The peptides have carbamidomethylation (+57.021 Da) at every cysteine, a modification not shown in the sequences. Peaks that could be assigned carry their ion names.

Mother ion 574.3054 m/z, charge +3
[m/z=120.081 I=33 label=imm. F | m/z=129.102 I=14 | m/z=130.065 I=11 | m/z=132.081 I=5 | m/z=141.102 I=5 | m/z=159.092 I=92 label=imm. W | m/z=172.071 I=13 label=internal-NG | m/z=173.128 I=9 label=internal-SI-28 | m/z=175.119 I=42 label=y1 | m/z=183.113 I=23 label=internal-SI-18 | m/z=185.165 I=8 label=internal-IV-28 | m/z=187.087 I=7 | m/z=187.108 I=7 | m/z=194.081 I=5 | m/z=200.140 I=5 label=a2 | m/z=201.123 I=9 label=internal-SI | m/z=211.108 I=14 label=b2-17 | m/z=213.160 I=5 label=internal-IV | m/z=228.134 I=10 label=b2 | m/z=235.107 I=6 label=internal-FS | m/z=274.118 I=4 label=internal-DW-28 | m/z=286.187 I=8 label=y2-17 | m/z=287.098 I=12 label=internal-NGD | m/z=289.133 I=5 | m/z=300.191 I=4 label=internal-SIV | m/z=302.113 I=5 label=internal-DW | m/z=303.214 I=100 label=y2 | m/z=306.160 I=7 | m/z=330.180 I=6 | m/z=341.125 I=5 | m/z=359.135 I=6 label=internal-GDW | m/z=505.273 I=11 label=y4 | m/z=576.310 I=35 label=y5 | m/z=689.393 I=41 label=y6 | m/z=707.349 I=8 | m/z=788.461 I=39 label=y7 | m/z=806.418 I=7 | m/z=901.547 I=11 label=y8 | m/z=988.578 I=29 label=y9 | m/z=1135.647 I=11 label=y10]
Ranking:
1. LNGDWFSIVLASDKR (0.99)
Molecular formula: C78H121N21O23
Mass error: -0.0 ppm
Matched intensity: 86%
Bonds covered: 10 of 14
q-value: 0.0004
Protein: RCG31930 (Mup4, A0A8I6A4R9)
Protein positions: 34-48
Species: Rattus norvegicus
Observed mass: 1719.894 Da

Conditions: The sample is from Rattus norvegicus. Conditions of this sample: method: nanoLC-MS/MS, data-dependent acquisition, label-free. The sample was digested using trypsin.